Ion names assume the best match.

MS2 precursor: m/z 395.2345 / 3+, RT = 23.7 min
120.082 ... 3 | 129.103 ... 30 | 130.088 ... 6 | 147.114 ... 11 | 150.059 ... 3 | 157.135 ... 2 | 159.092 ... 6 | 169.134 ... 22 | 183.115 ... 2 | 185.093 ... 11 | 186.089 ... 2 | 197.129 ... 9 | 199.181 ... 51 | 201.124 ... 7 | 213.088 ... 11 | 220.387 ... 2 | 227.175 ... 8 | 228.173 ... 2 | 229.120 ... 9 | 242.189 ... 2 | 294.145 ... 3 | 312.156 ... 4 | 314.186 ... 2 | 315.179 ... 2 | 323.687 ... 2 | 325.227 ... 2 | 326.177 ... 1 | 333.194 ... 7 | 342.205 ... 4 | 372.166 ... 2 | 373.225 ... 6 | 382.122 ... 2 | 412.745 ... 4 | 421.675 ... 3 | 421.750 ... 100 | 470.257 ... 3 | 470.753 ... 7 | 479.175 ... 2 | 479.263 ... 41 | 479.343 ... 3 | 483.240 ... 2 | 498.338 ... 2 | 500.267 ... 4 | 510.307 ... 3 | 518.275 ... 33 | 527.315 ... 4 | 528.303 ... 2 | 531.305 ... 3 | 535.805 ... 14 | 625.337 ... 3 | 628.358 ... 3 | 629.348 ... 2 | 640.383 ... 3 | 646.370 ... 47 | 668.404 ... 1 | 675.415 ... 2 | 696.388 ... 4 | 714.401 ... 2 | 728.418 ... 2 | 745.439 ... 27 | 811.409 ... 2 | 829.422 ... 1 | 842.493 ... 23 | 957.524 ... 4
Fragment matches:
* 421.750 = y7^2
* 199.181 = a2
* 646.370 = y5
* 479.263 = y8^2
* 518.275 = y4
* 129.103 = y1-H2O
* 745.439 = y6
* 842.493 = y7
* 169.134 = int PV-CO
* 535.805 = y9^2
* 185.093 = int DP-CO
* 147.114 = y1
* 213.088 = int DP
* 229.120 = int ID
* 197.129 = int PV
* 227.175 = b2
* 470.753 = y8-NH3^2
* 333.194 = y2
* 201.124 = int ID-CO
* 159.092 = Imm-W
* 130.088 = y1-NH3
* 373.225 = y6^2
* 696.388 = int PVKGQW
* 312.156 = int DPV
* 500.267 = y4-H2O
* 342.205 = b3
* 957.524 = y8
* 510.307 = int PVKGQ
* 470.257 = y8-H2O^2
* 228.173 = int VK
* 629.348 = y5-NH3
* 372.166 = int GQW
* 314.186 = int KGQ
* 325.227 = int PVK
* 728.418 = y6-NH3
* 315.179 = y5-NH3^2
* 323.687 = y5^2
* 186.089 = int GQ
Possible peptides: {"LIDPVKGQWK": "confident"}
Chemical formula: C56H90N14O14 | Calculated monoisotopic mass: 1182.6761 Da | Explained intensity: 90% | Bond coverage: 8 of 9 | Peptide ends: one end was not made by the enzyme

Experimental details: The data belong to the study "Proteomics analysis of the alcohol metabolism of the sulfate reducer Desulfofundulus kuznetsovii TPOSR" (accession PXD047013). Taxonomy: Desulfofundulus sp. TPOSR. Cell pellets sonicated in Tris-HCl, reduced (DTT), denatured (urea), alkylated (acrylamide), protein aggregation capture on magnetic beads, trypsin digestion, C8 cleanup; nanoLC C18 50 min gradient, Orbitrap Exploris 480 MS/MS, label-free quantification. The sample: strain: TPOSR (DSM 110707); genome: GCF_011393055.1; material: cells; treatment: methanol (20 mM) as electron donor; time: mid-exponential phase. The digest was prepared with trypsin. Mass spectrometer Orbitrap Exploris 480, fragmentation HCD.